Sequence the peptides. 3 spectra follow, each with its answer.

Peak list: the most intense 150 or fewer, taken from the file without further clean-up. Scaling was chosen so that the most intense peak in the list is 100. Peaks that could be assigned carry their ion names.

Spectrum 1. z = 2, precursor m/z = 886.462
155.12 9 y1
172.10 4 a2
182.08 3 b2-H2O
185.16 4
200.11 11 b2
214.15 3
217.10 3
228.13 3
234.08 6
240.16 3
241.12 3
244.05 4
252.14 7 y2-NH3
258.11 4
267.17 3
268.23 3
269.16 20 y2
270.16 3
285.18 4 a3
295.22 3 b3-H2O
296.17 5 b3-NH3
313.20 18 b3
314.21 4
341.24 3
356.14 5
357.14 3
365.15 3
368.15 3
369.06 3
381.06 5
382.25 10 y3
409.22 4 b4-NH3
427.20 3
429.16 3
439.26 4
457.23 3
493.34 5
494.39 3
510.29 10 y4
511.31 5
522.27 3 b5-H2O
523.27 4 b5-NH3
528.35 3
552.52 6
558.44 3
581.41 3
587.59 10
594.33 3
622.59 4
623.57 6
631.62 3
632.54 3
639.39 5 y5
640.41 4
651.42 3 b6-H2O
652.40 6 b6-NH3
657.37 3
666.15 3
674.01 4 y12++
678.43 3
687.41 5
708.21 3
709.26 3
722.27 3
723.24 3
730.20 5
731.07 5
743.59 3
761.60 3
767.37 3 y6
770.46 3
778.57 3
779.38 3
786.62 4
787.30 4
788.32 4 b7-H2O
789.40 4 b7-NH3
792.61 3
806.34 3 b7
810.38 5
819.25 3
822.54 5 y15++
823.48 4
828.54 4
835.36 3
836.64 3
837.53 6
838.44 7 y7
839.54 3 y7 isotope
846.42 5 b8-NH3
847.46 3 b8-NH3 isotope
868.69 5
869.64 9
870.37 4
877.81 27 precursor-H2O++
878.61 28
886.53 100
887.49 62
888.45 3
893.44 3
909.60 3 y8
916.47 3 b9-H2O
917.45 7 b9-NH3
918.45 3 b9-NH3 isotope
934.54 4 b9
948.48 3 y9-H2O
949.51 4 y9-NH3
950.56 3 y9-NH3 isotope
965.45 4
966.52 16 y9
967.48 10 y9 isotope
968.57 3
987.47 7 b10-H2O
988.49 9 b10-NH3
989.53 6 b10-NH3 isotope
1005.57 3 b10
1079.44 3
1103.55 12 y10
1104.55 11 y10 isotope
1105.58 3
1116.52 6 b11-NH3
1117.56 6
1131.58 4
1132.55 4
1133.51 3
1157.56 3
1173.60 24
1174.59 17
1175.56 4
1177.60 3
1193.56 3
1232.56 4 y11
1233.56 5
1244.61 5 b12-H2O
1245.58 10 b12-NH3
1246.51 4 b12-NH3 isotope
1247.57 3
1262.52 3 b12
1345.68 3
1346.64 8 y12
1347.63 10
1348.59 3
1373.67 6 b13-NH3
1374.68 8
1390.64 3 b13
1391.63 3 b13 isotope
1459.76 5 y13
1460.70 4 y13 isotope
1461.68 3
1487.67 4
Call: QALLNEHGAAQEQLNK(+8.01)
Confidence: secure

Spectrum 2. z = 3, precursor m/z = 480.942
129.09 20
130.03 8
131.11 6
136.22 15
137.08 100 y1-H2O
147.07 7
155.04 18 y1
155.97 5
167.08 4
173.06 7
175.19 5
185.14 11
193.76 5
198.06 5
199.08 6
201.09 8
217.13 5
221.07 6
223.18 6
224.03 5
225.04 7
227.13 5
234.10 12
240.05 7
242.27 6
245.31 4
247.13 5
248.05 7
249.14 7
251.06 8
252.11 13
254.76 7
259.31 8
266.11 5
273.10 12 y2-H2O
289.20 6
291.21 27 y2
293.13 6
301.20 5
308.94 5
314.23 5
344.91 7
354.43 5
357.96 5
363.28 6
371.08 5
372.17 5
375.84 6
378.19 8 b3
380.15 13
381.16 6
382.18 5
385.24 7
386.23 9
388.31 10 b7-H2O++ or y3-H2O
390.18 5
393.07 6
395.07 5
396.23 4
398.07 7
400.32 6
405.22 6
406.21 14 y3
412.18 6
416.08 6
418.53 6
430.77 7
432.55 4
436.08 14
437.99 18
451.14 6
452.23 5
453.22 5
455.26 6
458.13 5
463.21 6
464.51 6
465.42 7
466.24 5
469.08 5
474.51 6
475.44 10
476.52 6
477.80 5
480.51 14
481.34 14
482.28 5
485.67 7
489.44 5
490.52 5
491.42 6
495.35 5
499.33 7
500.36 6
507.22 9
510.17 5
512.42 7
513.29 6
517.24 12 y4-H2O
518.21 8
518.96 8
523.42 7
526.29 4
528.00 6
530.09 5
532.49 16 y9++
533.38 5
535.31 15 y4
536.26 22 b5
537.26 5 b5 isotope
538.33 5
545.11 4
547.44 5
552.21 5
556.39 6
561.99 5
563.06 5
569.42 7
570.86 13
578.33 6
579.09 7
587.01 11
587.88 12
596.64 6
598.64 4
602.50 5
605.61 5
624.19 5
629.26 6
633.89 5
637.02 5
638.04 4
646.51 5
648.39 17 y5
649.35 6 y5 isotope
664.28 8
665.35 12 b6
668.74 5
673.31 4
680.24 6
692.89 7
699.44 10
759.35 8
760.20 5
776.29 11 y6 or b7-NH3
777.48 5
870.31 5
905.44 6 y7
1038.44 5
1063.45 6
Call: IK(+8.01)QSAEQLEDK(+8.01)K(+8.01)
Confidence: secure

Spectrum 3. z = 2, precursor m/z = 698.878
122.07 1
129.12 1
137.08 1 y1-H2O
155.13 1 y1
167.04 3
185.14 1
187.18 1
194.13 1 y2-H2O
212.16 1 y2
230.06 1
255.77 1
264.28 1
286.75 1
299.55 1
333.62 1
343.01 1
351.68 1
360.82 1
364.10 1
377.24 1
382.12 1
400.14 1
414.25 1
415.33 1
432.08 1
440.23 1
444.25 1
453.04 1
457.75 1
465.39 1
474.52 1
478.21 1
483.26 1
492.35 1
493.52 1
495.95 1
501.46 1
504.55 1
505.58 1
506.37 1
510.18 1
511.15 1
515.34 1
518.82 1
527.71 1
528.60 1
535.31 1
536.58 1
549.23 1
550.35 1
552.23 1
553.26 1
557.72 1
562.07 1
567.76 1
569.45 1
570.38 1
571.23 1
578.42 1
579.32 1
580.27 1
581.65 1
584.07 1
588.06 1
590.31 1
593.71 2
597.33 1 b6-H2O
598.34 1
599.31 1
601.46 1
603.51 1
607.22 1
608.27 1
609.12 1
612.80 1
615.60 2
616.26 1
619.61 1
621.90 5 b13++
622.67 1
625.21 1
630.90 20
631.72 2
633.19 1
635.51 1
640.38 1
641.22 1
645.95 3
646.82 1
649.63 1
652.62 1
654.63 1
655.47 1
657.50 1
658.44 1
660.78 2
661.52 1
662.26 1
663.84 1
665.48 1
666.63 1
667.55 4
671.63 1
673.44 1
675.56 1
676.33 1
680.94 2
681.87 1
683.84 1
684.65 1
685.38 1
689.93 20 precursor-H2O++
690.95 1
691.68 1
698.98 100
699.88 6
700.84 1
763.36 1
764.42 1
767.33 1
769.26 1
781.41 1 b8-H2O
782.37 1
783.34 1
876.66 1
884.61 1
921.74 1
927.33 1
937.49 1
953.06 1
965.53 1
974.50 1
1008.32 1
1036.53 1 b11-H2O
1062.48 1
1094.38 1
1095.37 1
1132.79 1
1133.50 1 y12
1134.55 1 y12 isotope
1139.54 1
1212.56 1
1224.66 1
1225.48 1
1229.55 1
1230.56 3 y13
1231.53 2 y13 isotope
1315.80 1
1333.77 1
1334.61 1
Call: R(+10.01)PAGGR(+10.01)PSPSAMGK(+8.01)
Confidence: secure

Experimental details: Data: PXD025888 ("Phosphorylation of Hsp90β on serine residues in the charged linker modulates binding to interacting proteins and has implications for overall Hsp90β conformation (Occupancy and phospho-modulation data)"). Derived from Homo sapiens. The instrument was Orbitrap Fusion. Fragment m/z values are accurate only to about 0.5.